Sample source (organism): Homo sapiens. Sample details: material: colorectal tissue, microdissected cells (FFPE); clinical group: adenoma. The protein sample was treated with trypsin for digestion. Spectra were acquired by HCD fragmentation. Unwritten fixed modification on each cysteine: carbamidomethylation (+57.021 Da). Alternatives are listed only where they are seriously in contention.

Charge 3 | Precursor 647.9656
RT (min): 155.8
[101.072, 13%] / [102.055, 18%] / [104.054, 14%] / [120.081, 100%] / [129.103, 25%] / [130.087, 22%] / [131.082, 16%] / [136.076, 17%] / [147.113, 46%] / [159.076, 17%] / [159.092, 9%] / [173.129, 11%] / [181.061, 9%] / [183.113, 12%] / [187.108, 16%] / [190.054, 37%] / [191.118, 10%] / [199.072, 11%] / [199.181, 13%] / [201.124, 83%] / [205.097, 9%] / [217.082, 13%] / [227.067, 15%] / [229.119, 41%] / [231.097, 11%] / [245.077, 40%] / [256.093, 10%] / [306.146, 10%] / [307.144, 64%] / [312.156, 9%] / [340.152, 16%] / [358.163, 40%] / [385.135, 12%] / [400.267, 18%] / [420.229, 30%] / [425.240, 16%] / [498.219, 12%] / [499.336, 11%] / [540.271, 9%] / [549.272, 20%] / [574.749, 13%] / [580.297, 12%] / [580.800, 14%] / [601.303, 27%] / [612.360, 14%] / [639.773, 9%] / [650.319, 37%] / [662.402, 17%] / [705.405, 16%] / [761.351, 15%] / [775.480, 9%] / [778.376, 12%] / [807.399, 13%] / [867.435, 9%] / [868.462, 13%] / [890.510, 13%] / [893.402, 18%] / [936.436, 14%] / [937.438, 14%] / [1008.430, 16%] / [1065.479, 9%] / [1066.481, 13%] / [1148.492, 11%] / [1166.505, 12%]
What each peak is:
147.113,y1
307.144,y2
420.229,y3
549.272,y4
650.319,y5
778.376,y6
893.402,y7
1008.430,y8
1166.505,y10
245.077,b2
358.163,b3
129.103,y1-H2O
130.087,y1-NH3
761.351,y6-NH3
1148.492,y10-H2O
574.749,y10-H2O^2+
227.067,b2-H2O
340.152,b3-H2O
540.271,b5-H2O
102.055,a1
217.082,a2
131.082,int SA-CO
159.076,int SA
173.129,int IS-CO
183.113,int IS-H2O
201.124,int IS
205.097,int FG
229.119,int DL
231.097,int TE
306.146,int SAF
101.072,imm. Q
120.081,imm. F
Top hit: EDLISAFGTDDQTEICK (confidence 99%)
Mods: only the fixed ones; Chemical formula: C81H128N20O33S; Theoretical neutral mass: 1940.8673 Da; Mass error: +3.9 ppm; Matched intensity: 65%; Cleavages seen: 11 of 16; From protein: Ribosome maturation protein SBDS (SBDS, Q9Y3A5); Species: Homo sapiens; Observed mass: 1940.875 Da; Stretches of unproven order: E1-D2, I4-F7, G8-T9